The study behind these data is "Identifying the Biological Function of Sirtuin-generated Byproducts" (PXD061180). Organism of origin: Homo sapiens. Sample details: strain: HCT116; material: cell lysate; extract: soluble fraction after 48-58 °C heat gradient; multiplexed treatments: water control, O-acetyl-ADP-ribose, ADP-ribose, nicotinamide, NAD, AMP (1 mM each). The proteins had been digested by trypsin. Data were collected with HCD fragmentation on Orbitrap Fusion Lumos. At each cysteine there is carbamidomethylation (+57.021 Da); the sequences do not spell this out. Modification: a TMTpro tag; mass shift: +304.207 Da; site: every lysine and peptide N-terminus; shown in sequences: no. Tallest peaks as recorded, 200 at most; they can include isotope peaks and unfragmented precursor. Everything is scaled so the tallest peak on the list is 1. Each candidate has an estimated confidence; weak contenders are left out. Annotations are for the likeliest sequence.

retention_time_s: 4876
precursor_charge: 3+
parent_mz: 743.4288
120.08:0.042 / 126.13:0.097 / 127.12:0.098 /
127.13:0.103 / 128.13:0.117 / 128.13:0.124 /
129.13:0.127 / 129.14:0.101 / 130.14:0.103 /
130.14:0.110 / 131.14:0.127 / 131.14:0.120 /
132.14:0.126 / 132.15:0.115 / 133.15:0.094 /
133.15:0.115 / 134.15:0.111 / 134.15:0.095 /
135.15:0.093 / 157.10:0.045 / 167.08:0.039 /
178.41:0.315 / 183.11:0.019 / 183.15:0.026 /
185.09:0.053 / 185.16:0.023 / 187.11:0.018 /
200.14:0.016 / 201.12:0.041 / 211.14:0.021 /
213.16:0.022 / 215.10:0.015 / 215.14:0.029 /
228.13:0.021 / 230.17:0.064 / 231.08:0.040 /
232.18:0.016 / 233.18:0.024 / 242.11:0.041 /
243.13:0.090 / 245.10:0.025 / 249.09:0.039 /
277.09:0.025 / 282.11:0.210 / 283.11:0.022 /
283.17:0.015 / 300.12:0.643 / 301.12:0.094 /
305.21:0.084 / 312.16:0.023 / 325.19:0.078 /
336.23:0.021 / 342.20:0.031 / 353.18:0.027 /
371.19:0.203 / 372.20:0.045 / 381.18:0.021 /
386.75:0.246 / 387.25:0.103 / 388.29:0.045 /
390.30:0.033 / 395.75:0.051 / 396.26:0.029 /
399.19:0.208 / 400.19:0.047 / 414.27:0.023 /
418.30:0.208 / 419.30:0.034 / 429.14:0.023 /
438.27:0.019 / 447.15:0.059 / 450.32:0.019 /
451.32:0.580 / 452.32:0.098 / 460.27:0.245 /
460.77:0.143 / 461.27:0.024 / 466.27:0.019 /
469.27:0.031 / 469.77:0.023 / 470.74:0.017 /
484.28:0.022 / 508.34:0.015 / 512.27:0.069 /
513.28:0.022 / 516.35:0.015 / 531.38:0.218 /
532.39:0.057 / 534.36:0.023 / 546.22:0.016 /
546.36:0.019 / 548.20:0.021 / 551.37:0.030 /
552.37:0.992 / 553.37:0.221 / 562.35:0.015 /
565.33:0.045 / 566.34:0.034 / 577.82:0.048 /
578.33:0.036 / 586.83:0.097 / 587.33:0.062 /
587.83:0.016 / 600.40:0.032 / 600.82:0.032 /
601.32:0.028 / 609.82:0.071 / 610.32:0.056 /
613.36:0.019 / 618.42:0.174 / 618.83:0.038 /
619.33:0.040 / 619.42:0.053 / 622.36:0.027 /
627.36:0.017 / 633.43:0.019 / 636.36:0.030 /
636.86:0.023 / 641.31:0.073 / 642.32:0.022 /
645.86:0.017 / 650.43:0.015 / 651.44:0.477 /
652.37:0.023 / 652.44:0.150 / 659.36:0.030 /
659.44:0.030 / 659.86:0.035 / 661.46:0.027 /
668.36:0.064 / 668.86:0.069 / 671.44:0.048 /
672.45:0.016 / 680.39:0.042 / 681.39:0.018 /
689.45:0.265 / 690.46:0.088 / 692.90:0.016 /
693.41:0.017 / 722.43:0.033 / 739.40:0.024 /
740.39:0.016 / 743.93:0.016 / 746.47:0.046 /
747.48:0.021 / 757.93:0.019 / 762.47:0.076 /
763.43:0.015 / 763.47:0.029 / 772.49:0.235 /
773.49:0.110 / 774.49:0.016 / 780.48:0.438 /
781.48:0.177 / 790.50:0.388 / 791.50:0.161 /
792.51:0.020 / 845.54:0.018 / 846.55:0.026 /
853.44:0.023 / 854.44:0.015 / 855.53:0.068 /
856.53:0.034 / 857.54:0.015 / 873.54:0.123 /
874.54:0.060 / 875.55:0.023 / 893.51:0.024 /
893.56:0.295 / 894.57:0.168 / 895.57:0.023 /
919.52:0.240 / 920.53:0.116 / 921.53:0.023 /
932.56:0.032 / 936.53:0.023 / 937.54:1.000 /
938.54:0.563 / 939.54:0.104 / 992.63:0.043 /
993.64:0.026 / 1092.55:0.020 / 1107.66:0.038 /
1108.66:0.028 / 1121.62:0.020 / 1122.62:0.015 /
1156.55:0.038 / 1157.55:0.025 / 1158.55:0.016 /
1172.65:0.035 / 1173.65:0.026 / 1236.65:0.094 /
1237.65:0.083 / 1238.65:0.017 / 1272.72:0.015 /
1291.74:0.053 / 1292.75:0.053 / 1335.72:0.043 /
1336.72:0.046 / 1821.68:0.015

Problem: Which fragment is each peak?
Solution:
m/z 126.13: tag reporter
m/z 127.12: tag reporter
m/z 127.13: tag reporter
m/z 128.13: tag reporter
m/z 128.13: tag reporter
m/z 129.13: tag reporter
m/z 129.14: tag reporter
m/z 130.14: tag reporter
m/z 130.14: tag reporter
m/z 131.14: tag reporter
m/z 131.14: tag reporter
m/z 132.14: tag reporter
m/z 132.15: tag reporter
m/z 133.15: tag reporter
m/z 133.15: tag reporter
m/z 134.15: tag reporter
m/z 134.15: tag reporter
m/z 135.15: tag reporter
m/z 157.10: PS-28 internal
m/z 167.08: PS-18 internal
m/z 183.11: LS-18 internal
m/z 185.09: PS internal
m/z 185.16: VL-28 internal
m/z 187.11: DV-28 internal
m/z 201.12: LS internal
m/z 213.16: VL internal
m/z 215.10: DV internal
m/z 215.14: LE-28 internal
m/z 231.08: TM(+15.99)-18 internal
m/z 243.13: LE internal
m/z 245.10: M(+15.99)P internal
m/z 249.09: TM(+15.99) internal
m/z 282.11: PSD-18 internal
m/z 283.11: PSD-18 internal+i
m/z 300.12: PSD internal
m/z 301.12: PSD internal+i
m/z 305.21: whole tag
m/z 342.20: VLE internal
m/z 390.30: a1
m/z 399.19: PSDV internal
m/z 400.19: PSDV internal+i
m/z 418.30: b1
m/z 419.30: b1+i
m/z 447.15: M(+15.99)PSD internal
m/z 451.32: y1
m/z 452.32: y1+i
m/z 512.27: PSDVL internal
m/z 513.28: PSDVL internal+i
m/z 531.38: b2
m/z 532.39: b2+i
m/z 534.36: y2-18
m/z 552.37: y2
m/z 553.37: y2+i
m/z 600.40: b3-18
m/z 618.42: b3
m/z 619.42: b3+i
m/z 633.43: y3-18
m/z 641.31: PSDVLE internal
m/z 642.32: PSDVLE internal+i
m/z 651.44: y3
m/z 652.44: y3+i
m/z 661.46: a4
m/z 671.44: b4-18
m/z 672.45: b4-18+i
m/z 689.45: b4
m/z 690.46: b4+i
m/z 762.47: y4-18
m/z 763.47: y4-18+i
m/z 772.49: b5-18
m/z 773.49: b5-18+i
m/z 774.49: b5-18+2i
m/z 780.48: y4
m/z 781.48: y4+i
m/z 790.50: b5
m/z 791.50: b5+i
m/z 792.51: b5+2i
m/z 873.54: b6-64
m/z 874.54: b6-64+i
m/z 875.55: b6-64+2i
m/z 893.56: y5
m/z 894.57: y5+i
m/z 895.57: y5+2i
m/z 919.52: b6-18
m/z 920.53: b6-18+i
m/z 921.53: b6-18+2i
m/z 937.54: b6
m/z 938.54: b6+i
m/z 939.54: b6+2i
m/z 992.63: y6
m/z 993.64: y6+i
m/z 1107.66: y7
m/z 1108.66: y7+i
m/z 1121.62: b8
m/z 1122.62: b8+i
m/z 1172.65: b9-64
m/z 1173.65: b9-64+i
m/z 1236.65: b9
m/z 1237.65: b9+i
m/z 1238.65: b9+2i
m/z 1291.74: y9
m/z 1292.75: y9+i
m/z 1335.72: b10
m/z 1336.72: b10+i

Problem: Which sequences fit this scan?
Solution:
- LLSATM(+15.99)PSDVLEVTK | 0.99

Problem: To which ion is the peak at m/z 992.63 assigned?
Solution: m/z 992.63 is assigned as y6, that is, the last 6 residues (VLEVTK), charge 1+.

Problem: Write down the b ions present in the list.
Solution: b1, b2, b3, b4, b5, b6, b8, b9 and b10.

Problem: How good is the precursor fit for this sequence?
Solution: Calculation gives m/z 743.4283, hence an error of +0.7 ppm.

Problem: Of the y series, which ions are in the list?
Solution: y1, y2, y3, y4, y5, y6, y7 and y9.